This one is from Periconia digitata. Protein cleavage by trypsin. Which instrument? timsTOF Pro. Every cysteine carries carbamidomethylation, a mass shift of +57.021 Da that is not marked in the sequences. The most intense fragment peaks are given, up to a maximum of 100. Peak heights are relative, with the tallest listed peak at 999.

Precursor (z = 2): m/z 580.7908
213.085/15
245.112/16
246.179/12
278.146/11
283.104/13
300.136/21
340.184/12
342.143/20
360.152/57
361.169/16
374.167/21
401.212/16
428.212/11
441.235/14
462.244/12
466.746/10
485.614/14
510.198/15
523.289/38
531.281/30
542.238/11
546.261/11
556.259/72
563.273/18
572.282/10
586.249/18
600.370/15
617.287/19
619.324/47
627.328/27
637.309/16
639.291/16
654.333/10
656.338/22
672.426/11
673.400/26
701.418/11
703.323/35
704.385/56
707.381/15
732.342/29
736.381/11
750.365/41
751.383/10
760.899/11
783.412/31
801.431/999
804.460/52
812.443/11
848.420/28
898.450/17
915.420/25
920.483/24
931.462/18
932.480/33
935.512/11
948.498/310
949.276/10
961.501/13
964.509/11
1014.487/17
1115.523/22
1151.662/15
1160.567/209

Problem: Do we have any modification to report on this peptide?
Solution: None to report.

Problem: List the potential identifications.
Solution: DPFPEITDVK (0.99)

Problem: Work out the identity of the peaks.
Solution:
ion	m/z
b2	213.085
y2	246.179
internal PEI	340.184
b3-H2O	342.143
b3	360.152
internal FPE	374.167
internal PEIT	441.235
y9++	523.289
internal PEITD	556.259
p-NH3++	572.282
b5	586.249
y6	704.385
y7-H2O	783.412
y7	801.431
b8	915.420
y8-NH3	931.462
y8	948.498
b9	1014.487

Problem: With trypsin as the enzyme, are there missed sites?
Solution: Zero missed sites.

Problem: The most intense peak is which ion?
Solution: m/z 801.431 is assigned as y7, that is, the last 7 residues (PEITDVK), charge 1+.

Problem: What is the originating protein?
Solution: Importin N-terminal domain-containing protein (PDIGIT_LOCUS7020, A0A9W4UCS2), residues 911 to 920.